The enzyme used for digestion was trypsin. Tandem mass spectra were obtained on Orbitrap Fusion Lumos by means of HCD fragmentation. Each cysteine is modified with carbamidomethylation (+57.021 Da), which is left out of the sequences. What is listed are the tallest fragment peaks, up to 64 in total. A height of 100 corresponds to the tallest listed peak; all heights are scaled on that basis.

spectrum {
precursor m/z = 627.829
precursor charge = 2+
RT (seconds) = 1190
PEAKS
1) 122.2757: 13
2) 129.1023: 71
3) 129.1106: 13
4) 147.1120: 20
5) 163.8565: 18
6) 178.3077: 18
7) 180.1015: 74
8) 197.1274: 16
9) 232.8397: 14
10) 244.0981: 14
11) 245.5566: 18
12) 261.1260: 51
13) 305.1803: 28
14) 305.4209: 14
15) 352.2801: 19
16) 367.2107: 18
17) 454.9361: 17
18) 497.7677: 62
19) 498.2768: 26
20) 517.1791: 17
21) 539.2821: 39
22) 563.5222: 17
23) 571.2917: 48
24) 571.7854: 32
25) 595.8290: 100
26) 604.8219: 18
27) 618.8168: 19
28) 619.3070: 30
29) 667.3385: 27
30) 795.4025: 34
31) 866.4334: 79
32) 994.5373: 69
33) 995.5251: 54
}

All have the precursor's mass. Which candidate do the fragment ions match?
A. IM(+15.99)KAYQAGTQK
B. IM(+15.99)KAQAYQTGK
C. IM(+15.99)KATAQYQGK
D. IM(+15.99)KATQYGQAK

Best fit: B

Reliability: firm, 99%
Labelled peaks:
m/z 595.8290: p-CH4SO²⁺
m/z 866.4334: y8
m/z 129.1023: y1-H2O
m/z 994.5373: y9
m/z 497.7677: y9²⁺
m/z 261.1260: b2
m/z 571.2917: y10²⁺
m/z 539.2821: y10-CH4SO²⁺
m/z 795.4025: y7
m/z 619.3070: p-NH3²⁺
m/z 305.1803: y3
m/z 667.3385: y6
m/z 147.1120: y1
m/z 618.8168: p-H2O²⁺
m/z 197.1274: b2-CH4SO